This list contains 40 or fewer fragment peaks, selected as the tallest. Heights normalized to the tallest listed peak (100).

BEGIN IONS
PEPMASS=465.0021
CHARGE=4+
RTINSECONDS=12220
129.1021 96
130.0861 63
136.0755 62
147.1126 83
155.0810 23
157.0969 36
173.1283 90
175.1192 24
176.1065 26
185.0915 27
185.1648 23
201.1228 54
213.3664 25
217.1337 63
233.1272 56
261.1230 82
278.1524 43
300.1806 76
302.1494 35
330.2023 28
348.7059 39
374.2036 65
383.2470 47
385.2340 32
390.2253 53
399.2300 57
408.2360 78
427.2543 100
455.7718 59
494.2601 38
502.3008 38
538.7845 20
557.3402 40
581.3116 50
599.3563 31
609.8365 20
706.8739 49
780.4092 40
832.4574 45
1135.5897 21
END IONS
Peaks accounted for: y1 at 147.1126 | y2 at 278.1524 | y5 at 581.3116 | y11++ at 609.8365 | y13++ at 706.8739 | y14++ at 780.4092 | b2 at 201.1228 | y1-H2O at 129.1021 | y1-NH3 at 130.0861 | y2-NH3 at 261.1230 | a2 at 173.1283 | internal PFG at 302.1494
Peptide: ISPFGHGLRPVDVGFMK
Certainty: 90%
Elemental formula: C86H133N23O21S
Share of listed intensity explained: 36%
Bonds covered: 7 of 16

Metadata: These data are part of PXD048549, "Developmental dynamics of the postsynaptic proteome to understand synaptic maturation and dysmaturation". Species listed for the study: Callithrix jacchus and Mus musculus. Postsynaptic density purified by differential and sucrose gradient centrifugation; reduction, carboxymethylation, desalting, trypsin digestion; nano-LC C18 250 min gradient on Q Exactive HF-X, positive mode, top-10 data-dependent acquisition, label-free quantification. Conditions of this sample: health: normal; time: adult; extract: postsynaptic density fraction. Peptides were produced with trypsin as the protease. MS2 spectra: HCD, acquired on Q Exactive HF-X.